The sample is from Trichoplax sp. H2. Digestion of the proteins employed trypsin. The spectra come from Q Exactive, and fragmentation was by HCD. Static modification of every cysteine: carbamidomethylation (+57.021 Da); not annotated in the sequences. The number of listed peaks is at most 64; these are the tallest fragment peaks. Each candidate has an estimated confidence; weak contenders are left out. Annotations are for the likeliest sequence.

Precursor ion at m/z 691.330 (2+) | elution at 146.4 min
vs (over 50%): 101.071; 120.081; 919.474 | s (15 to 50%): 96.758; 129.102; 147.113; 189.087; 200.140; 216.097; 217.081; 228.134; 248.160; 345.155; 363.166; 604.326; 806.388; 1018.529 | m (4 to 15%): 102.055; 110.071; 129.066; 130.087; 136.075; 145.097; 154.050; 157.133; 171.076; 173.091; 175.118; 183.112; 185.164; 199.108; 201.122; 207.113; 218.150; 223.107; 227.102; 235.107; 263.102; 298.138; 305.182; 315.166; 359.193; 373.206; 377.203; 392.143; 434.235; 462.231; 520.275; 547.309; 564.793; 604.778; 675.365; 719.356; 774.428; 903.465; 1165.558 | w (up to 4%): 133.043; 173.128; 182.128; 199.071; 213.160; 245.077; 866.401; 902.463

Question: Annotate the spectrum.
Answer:
147.113 → y(1) +K
218.150 → y(2) +A
305.182 → y(3) +S
547.309 → y(5) +IE
675.365 → y(6) +Q
774.428 → y(7) +V
903.465 → y(8) +E
1165.558 → y(10) +FD
217.081 → b(2) +SE
129.102 → y(1)-H2O
130.087 → y(1)-NH3
200.140 → y(2)-H2O
201.122 → y(2)-NH3
199.071 → b(2)-H2O
189.087 → a(2)
392.143 → internal-EFD
101.071 → imm(Q)
102.055 → imm(E)
120.081 → imm(F)

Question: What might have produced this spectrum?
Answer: SEFDEVQIESAK
Conf.: 0.99

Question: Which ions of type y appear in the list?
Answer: y1, y2, y3, y5, y6, y7, y8 and y10.

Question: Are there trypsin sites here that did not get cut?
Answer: It has none.